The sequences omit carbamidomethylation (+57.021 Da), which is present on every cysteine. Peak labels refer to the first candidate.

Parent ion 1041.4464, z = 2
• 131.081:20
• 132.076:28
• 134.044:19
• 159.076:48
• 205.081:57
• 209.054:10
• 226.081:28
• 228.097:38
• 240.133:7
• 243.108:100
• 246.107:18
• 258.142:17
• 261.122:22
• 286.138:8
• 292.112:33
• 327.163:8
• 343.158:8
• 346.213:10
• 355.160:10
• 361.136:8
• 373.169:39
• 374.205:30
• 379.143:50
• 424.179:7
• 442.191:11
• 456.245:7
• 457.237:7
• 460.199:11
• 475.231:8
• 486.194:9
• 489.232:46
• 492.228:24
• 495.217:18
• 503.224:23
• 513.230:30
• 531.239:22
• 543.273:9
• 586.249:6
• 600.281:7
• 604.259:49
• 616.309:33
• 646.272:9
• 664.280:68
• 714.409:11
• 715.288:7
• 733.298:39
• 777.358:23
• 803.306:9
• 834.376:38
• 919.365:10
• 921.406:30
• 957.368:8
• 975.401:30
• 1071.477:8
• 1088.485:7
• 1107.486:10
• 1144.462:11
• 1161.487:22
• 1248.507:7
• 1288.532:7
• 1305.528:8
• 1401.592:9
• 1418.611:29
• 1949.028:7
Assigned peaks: {"243.108": "b2", "664.280": "y7", "205.081": "y2", "379.143": "y4", "604.259": "int PYIDD", "159.076": "int SA", "489.232": "int PYID", "733.298": "int PYIDDE", "373.169": "int SGLN[Deamidated]", "228.097": "int SSA-H2O", "834.376": "y9", "616.309": "b5", "292.112": "y3", "374.205": "int PYI", "921.406": "y10", "975.401": "b8", "1418.611": "b12", "226.081": "b2-NH3", "492.228": "y5", "777.358": "y8", "503.224": "b4", "1161.487": "b9", "531.239": "y6-H2O", "261.122": "int PY", "131.081": "int SA-CO", "134.044": "y1", "246.107": "int SSA", "258.142": "int SGL", "1144.462": "b9-NH3", "1107.486": "y11", "1401.592": "b12-NH3", "646.272": "y7-H2O", "486.194": "b4-NH3", "286.138": "int GLN[Deamidated]", "343.158": "int GLN[Deamidated]G", "1305.528": "b11", "361.136": "y4-H2O", "1248.507": "b10", "240.133": "int SGL-H2O"}
Possible identities: {"NQPYIDDEWSGLN[Deamidated]GLSSAD": "confident"}
Elemental formula: C89H128N22O36 | Monoisotopic mass: 2080.8862 Da | Mass error: -3.8 ppm | Residues whose order the peaks leave open: N1-Q2, P3-Y4, D6-E8, N13-G14

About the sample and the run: Organism(s): Homo sapiens. Fragmentation mode: HCD.